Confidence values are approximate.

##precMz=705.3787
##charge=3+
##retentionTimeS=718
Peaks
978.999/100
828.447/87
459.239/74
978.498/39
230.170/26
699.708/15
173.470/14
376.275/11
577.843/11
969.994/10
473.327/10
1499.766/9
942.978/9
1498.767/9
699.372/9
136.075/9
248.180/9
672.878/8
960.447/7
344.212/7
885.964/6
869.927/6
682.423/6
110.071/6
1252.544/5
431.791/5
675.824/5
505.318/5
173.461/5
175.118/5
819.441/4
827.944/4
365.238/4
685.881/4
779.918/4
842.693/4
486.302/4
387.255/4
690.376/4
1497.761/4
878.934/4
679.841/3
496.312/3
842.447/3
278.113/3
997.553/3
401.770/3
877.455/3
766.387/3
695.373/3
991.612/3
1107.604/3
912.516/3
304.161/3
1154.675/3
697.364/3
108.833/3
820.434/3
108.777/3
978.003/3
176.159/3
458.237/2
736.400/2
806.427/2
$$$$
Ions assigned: y1+ +K[+229.1629] (376.275) | y2+ +E (505.318) | y3++ +K[+229.1629] (431.791) | y4+ +E (991.612) | y4++ (496.312) | y5+ +Y (1154.675) | y5++ (577.843) | y7++ +SE (685.881) | y8++ +T (736.400) | y9++ +S (779.918) | y10++ +P (828.447) | y11++ +D (885.964) | b1+ +[+229.1629]-N (344.212) | b2+ +D (459.239) | b7+ (960.447) | b9+ +YE (1252.544) | b11++ +K[+229.1629]E (869.927) | y10-H2O++ (819.441) | y11-NH3++ (877.455) | precursor-H2O+++ (699.372) | precursor-NH3+++ (699.708) | imm Y (136.075) | cleaved tag (230.170)
Shortlist:
- [+229.1629]-NDPSTSEYEK[+229.1629]EK[+229.1629] | near certain
Chemical formula: C83[13C]12H151N18[15N]3O32
Precursor error: -0.2 ppm
Share of listed intensity explained: 49%
Cleavages seen: 10 of 11
Species: Chaetomium thermophilum
Precursor neutral mass: 2113.114 Da
Cleavage: one end was not made by the enzyme

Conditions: The specimen is from Thermochaetoides thermophila. Sample details: strain: CGMCC 3.17990; material: mycelium; medium: CCM medium; time: 3 days growth; temperature: 30, 50 and 55 °C mixed in one TMT set; fraction: 4. The protein sample was treated with trypsin for digestion. The mass spectrometer used was Q Exactive Plus, with HCD as the fragmentation method.